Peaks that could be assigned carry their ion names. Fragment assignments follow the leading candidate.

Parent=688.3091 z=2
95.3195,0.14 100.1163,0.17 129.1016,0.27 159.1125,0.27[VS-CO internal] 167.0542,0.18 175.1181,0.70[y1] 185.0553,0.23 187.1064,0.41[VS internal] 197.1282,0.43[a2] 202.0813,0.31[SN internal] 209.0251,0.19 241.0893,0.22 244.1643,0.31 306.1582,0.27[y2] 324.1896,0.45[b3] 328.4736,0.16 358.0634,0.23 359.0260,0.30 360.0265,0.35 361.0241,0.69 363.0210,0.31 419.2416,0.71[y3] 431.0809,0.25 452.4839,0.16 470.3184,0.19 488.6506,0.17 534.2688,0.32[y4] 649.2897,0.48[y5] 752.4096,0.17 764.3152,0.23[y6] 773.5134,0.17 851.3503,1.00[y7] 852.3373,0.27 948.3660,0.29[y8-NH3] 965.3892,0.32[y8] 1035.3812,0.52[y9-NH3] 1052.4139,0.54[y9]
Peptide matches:
#1 [Gln->pyro-Glu]-QIVSNSDDDLMR (confidence 0.99)
Molecular formula: C55H90N16O23S
Explained intensity: 59%
Bond coverage: 9 of 11
Source protein: S-transferase (yqjG, A0A0K2GH94)
Taxon: Nitrospira moscoviensis

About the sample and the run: The sample was taken from Nitrospira moscoviensis. Sample details: run type: fraction series; strain: M-1; genome: NZ_CP011801.1; material: cells; medium: NOB mineral salts medium with nitrite; setting: membrane bioreactor, steady state; extract: soluble protein fraction, high pH reversed-phase fractionated; fraction: high pH fraction 2. Peptides were generated by digestion with trypsin. For these measurements the instrument was Q Exactive.